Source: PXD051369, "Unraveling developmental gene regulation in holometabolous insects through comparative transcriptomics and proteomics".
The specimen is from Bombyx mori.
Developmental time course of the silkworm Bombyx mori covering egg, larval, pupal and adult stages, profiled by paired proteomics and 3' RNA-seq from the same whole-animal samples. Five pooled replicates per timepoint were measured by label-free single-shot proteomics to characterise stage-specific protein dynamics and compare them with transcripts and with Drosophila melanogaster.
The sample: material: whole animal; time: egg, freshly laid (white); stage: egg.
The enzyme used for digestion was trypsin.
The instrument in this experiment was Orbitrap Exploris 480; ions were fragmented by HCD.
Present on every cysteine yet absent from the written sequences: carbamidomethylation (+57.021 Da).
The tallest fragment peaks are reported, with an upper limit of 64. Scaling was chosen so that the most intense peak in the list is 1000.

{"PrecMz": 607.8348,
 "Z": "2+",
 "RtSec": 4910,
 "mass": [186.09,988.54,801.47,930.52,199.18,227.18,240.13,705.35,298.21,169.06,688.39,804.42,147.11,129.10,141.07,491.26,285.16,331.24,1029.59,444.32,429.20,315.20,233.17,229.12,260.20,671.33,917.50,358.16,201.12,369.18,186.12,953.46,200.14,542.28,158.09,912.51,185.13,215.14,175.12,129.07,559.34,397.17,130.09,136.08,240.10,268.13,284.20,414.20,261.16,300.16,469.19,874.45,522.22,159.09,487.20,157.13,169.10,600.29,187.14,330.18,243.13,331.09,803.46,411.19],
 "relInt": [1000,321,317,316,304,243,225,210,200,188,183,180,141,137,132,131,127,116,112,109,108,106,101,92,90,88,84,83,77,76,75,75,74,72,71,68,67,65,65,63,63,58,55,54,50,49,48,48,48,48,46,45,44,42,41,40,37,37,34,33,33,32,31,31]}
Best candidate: ANVEIEDLAIK
Probability correct: 99%
Mods: none
Monoisotopic mass: 1213.6554 Da
Bond coverage: 9 of 10
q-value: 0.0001
Organism: Bombyx mori
Measured neutral mass: 1213.655 Da
Matched peaks: 186.09 b2 | 801.47 y7 | 930.52 y8 | 169.06 b2-NH3 | 688.39 y6 | 147.11 y1 | 129.10 y1-H2O | 285.16 b3 | 331.24 y3 | 1029.59 y9 | 444.32 y4 | 429.20 int. EDLA | 229.12 int. VE | 260.20 y2 | 358.16 int. IED | 201.12 int. VE-CO | 158.09 a2 | 912.51 y8-H2O | 185.13 int. LA | 215.14 int. EI-CO | 559.34 y5 | 397.17 b4-NH3 | 130.09 y1-NH3 | 268.13 b3-NH3 | 414.20 b4 | 300.16 int. DLA | 487.20 int. EIED | 157.13 int. LA-CO | 243.13 int. EI
Likely also present: IIALVVDSSAAR, 2+, precursor 607.86. Ions: 175.12 y1 | 227.18 b2 | 298.21 b3 | 491.26 y5 | 705.35 y7 | 804.42 y8 | 917.50 y9 | 988.54 y10